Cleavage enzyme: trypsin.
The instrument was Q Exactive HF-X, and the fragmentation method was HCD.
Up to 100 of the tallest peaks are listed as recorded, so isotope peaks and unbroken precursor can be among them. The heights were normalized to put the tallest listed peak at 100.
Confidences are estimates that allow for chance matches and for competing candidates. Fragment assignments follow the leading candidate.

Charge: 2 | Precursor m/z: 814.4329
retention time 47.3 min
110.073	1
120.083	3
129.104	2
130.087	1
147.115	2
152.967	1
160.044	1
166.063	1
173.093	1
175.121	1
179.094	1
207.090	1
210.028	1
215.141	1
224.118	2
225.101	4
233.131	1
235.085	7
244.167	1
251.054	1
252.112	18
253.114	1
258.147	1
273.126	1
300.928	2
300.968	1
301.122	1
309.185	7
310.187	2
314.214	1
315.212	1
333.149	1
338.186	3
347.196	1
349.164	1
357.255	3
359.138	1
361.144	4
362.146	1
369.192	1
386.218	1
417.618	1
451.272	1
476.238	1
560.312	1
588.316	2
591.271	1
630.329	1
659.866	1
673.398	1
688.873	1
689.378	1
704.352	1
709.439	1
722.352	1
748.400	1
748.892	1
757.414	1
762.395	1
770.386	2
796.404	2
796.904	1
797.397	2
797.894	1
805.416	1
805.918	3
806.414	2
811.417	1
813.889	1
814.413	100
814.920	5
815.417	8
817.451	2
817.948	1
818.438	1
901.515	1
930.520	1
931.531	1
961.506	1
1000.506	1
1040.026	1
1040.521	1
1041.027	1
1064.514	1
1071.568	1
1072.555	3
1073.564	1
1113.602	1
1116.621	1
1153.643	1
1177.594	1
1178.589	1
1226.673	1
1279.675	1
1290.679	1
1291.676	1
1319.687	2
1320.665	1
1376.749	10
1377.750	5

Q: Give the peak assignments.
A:
147.115  y1
347.196  y3
476.238  y4
591.271  y5
704.352  y6
817.451  y7
930.520  y8
1116.621  y10
1279.675  y11
1376.749  y12
688.873  y12^2
757.414  y13^2
252.112  b2
349.164  b3
811.417  b7
129.104  y1-H2O
130.087  y1-NH3
258.147  y2-H2O
748.400  y13-H2O^2
748.892  y13-NH3^2
235.085  b2-NH3
224.118  a2
805.416  parent-H2O^2
805.918  parent-NH3^2
560.312  internal PYSVI
673.398  internal PYSVIL
110.073  imm(H)
253.114  b2 iso1
689.378  y12^2 iso1
806.414  parent-NH3^2 iso1
931.531  y8 iso1
1377.750  y12 iso1

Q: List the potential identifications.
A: NHPYSVILLDEAEK
Conf.: 0.99
Other contenders: none

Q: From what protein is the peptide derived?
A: ATP-dependent Clp protease ATP-binding subunit (KII88_06655, A0AB35FZZ1, Leuconostoc gelidum), residues 617 to 630 (other genes whose proteins hold it: 1).

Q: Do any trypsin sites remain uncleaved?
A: None present.